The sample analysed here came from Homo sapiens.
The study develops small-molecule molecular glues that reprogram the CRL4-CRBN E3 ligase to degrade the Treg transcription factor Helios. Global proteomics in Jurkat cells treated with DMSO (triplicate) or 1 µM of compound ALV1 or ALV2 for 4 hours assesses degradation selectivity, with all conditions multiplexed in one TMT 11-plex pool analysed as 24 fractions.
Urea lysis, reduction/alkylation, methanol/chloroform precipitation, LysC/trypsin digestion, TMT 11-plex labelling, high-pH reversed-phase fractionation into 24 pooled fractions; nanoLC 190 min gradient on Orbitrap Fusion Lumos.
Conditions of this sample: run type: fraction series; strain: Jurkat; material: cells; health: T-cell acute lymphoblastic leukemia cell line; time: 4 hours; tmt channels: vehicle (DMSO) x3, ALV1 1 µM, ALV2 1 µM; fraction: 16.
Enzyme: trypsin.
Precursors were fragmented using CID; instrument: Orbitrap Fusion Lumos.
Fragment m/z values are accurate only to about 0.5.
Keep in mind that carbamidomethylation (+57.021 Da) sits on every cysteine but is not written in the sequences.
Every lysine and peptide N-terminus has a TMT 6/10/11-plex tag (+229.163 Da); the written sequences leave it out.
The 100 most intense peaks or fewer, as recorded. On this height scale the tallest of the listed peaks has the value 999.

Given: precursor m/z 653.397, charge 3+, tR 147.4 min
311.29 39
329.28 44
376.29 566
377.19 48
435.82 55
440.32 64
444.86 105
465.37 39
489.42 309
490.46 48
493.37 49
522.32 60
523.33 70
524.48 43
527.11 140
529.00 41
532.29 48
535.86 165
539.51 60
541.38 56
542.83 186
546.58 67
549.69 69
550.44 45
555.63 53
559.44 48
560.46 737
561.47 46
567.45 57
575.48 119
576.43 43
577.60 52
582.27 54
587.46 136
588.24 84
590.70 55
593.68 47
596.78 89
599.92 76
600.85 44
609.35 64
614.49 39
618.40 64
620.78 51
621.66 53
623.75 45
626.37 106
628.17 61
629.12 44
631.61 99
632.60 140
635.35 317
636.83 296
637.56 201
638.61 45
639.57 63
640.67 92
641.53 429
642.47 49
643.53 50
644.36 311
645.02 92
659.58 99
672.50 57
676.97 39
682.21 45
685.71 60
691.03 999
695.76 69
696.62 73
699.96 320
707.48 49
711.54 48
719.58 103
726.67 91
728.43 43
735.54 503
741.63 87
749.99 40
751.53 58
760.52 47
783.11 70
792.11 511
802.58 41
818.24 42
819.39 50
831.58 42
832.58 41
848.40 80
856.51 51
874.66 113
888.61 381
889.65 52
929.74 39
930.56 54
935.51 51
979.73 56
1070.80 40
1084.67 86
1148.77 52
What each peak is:
- y1, 376.29
- y2, 489.42
- y3, 560.46
- y4, 659.58
- y5, 760.52
- y6, 874.66
- y8, 1070.80
- y8++, 535.86
- b1, 329.28
- b5, 741.63
- b6, 888.61
- b6++, 444.86
- b8, 1084.67
- b8++, 542.83
- b11++, 699.96
- b12++, 735.54
- b13++, 792.11
- y8-H2O++, 527.11
- b11-H2O++, 691.03
- b12-H2O++, 726.67
- y4-H2O or b10-H2O++, 641.53
- y1 13C, 377.19
- y2 13C, 490.46
- y3 13C, 561.47
- b6 13C, 889.65
Call: VPTTLM(+15.99)PVNTVALK, firm, 99%
PTMs: oxidation on M6 | Calculated mass: 1957.1688 Da | Share of listed intensity explained: 53% | Cleavages seen: 9 of 13 | Order not fixed by the main ion series: P2-L5, P7-V8